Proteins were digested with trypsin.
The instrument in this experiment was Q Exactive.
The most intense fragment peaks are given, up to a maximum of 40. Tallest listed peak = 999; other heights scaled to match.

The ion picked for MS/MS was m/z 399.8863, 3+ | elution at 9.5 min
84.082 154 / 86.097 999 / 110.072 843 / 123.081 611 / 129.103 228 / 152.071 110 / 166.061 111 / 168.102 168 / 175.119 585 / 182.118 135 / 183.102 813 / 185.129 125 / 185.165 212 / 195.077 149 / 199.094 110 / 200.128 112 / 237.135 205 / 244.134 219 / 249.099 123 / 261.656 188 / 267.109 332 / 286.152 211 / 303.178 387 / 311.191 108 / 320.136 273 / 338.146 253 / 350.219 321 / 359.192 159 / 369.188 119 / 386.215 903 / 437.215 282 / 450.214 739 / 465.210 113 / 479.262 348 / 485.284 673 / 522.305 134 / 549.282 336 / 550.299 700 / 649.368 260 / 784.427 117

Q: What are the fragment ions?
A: 86.097 [immonium L/I], 386.215 [y3-CH4SO], 110.072 [immonium H], 450.214 [y3], 550.299 [b5], 485.284 [y4-CH4SO], 175.119 [y1], 303.178 [y2], 479.262 [b4], 549.282 [y4], 267.109 [internal-HE], 350.219 [b3], 437.215 [internal-VHEA], 320.136 [internal-HEA-H2O], 649.368 [b6], 338.146 [internal-HEA], 185.165 [a2], 286.152 [y2-NH3], 237.135 [internal-VH], 522.305 [a5], 249.099 [internal-HE-H2O], 784.427 [y7-CH4SO]

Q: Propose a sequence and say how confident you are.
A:
1) LVHEAVVM[Oxidation]QR (confidence 0.99)

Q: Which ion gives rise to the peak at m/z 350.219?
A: Identity of m/z 350.219: b3 - the first 3 residues (LVH), charge 1+.

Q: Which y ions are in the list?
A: y1, y2, y3 and y4.

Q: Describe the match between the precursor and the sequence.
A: A theoretical m/z of 399.8851 puts the error at +2.9 ppm.

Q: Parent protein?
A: Large ribosomal subunit protein uL4 (rplD, A0A0K2G9L7), residues 32 to 41.